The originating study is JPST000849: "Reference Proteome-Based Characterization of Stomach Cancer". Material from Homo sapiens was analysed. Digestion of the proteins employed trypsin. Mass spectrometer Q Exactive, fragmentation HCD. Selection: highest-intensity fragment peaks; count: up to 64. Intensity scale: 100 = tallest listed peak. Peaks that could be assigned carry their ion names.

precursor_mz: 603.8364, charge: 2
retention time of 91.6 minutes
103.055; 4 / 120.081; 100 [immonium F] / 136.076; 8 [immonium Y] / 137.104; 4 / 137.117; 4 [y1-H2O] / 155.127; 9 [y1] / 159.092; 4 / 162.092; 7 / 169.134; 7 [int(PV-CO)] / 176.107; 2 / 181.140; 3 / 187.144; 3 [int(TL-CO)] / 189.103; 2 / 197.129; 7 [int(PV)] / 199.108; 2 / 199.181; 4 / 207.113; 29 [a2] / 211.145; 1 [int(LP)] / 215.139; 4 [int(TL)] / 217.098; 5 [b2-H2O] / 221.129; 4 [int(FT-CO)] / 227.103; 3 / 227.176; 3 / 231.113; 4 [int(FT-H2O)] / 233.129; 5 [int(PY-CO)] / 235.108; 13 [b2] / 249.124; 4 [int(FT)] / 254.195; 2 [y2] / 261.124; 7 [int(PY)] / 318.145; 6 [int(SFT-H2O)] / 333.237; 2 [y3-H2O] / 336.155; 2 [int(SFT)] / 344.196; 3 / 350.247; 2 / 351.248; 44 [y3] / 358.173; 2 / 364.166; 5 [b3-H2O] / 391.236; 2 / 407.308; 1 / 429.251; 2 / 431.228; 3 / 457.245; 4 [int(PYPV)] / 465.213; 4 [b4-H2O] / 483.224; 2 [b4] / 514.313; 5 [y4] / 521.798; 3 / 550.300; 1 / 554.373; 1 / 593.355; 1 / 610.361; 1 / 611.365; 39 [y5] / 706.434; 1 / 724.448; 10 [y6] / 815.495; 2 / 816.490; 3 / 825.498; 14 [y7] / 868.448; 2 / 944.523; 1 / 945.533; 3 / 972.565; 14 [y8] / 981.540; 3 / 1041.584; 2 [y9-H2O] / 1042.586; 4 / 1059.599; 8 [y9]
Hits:
1. FSFTLPYPVK(+8) (0.99)
Modifications: a heavy SILAC label on K10
Formula: C55[13C]6H87N9[15N]2O14
Share of listed intensity explained: 83%
Backbone bonds with an ion: 9 of 9
Protein match: Very-long-chain (3R)-3-hydroxyacyl-CoA dehydratase 3 (HACD3, Q9P035)
Position in protein: 310-319